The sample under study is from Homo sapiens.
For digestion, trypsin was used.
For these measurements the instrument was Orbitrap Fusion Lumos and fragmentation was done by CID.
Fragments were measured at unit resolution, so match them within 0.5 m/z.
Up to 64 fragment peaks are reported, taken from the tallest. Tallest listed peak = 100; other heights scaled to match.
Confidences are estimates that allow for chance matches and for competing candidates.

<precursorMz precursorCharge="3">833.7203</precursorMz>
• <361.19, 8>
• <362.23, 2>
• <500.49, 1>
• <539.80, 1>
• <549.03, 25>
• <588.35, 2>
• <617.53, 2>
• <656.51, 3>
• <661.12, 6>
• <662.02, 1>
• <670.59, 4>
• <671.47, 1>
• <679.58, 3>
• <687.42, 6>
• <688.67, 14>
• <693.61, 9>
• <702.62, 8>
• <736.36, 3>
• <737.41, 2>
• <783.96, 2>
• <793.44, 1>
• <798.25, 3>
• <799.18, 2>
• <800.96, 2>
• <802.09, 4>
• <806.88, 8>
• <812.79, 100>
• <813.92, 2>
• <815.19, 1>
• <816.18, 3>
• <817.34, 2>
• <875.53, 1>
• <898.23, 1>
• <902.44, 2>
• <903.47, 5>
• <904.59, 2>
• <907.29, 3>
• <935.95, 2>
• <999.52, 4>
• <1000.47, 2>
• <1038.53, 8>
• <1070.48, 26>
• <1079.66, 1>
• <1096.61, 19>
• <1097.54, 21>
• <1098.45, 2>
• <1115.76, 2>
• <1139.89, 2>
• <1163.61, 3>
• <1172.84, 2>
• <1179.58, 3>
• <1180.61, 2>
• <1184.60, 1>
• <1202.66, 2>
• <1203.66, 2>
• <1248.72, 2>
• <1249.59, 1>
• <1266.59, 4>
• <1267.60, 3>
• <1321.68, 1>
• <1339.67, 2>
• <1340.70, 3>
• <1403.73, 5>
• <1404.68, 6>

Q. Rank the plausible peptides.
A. [+229.1629]-GGLMVSEM[+15.9949]ESHPPSQGPGDGER
Probability correct: 0.98
Lower-ranked matches: n/a

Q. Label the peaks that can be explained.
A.
361.19,y3+
362.23,y3+ 13C
549.03,y11++
661.12,y13++
693.61,b11-H2O++
702.62,b11++
902.44,y9+
903.47,b7+
904.59,b7+ 13C
999.52,y10+
1000.47,y10+ 13C
1070.48,b19++
1096.61,y11+
1179.58,b9+
1180.61,b9+ 13C
1266.59,b10+
1267.60,b10+ 13C
1403.73,b11+

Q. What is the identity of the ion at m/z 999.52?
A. That peak, m/z 999.52, is y10+: the last 10 residues (PSQGPGDGER), charge 1+.

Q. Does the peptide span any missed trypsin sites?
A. Zero.

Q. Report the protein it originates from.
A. Pre-mRNA-processing factor 40 homolog A (PRPF40A, O75400), residues 10 to 31.

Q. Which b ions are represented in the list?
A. b7, b9, b10, b11 and b19.